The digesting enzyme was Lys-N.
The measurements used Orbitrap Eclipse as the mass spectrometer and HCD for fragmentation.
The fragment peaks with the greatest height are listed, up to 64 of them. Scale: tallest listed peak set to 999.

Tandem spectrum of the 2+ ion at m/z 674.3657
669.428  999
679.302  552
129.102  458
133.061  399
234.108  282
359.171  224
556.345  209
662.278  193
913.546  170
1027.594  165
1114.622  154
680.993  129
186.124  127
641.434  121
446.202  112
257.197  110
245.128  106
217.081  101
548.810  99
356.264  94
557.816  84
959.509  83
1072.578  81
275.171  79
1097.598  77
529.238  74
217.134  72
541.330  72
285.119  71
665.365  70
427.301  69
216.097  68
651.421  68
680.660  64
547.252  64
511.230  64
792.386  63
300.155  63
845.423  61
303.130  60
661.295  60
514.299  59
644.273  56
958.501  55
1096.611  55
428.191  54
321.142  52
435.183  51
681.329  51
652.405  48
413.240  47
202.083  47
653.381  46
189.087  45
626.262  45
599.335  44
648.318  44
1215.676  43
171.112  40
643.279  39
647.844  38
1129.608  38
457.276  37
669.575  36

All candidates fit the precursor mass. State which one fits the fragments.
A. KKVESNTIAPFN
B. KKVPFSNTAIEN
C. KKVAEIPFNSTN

Option C, KKVAEIPFNSTN.

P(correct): 99%
Assigned peaks: 133.061 -> y1+ | 171.112 -> internal VA | 189.087 -> internal ST | 202.083 -> internal NS | 216.097 -> y2-H2O+ | 217.081 -> y2-NH3+ | 217.134 -> internal PF-CO | 234.108 -> y2+ | 245.128 -> internal PF | 257.197 -> b2+ | 300.155 -> internal VAE | 303.130 -> y3-H2O+ | 321.142 -> y3+ | 356.264 -> b3+ | 359.171 -> internal PFN | 413.240 -> internal VAEI | 427.301 -> b4+ | 435.183 -> y4+ | 446.202 -> internal PFNS | 457.276 -> b8++ | 514.299 -> b9++ | 547.252 -> internal PFNST | 548.810 -> b10-H2O++ | 556.345 -> b5+ | 557.816 -> b10++ | 599.335 -> b11-H2O++ | 641.434 -> a6+ | 651.421 -> b6-H2O+ | 652.405 -> b6-NH3+ | 661.295 -> y6-H2O+ | 662.278 -> y6-NH3+ | 665.365 -> parent-H2O++ | 669.428 -> b6+ | 679.302 -> y6+ | 792.386 -> y7+ | 913.546 -> b8+ | 1027.594 -> b9+ | 1096.611 -> b10-H2O+ | 1097.598 -> b10-NH3+ | 1114.622 -> b10+ | 1215.676 -> b11+